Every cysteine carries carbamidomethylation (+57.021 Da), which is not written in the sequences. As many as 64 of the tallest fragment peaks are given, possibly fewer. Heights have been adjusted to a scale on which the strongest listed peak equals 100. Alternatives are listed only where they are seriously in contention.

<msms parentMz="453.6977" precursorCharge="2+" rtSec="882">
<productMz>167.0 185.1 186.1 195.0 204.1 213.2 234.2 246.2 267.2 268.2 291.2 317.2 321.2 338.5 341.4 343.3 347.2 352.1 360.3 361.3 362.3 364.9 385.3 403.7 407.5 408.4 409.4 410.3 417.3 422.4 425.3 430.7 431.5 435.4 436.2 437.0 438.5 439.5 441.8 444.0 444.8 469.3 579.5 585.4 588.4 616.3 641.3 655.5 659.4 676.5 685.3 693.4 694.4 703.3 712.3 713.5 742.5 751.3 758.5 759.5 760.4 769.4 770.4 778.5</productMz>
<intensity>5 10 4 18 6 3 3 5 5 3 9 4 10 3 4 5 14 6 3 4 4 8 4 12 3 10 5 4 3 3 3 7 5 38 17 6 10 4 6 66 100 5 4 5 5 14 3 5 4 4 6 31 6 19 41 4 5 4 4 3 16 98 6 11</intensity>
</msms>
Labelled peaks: y2 (204.1) | y3 (291.2) | y4 (438.5) | y7 (712.3) | y8 (769.4) | b2 (195.0) | b5 (469.3) | b6 (616.3) | b7 (703.3) | b8 (760.4) | b3-H2O (234.2) | b7-H2O (685.3) | p-H2O++ (444.8) | y4 M+1 (439.5) | y7 M+1 (713.5) | y8 M+1 (770.4)
Proposed sequence: HGGGCFSGK
Confidence: very strong, 99%
Calculated monoisotopic mass: 905.3814 Da
Precursor error: -0.6 ppm
Matched intensity: 48%
Bond coverage: 6 of 8
Order not fixed by the main ion series: G3-C5

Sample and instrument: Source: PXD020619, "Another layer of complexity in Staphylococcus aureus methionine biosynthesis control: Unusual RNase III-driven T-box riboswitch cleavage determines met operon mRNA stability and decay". The sample is from Staphylococcus aureus subsp. aureus str. Newman. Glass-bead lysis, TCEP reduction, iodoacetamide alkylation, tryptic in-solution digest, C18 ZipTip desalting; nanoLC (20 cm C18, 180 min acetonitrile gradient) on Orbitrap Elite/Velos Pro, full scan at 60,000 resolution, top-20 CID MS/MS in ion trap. Proteins were proteolysed with trypsin. The spectra were recorded with CID fragmentation. Fragments were measured at unit resolution, so match them within 0.5 m/z.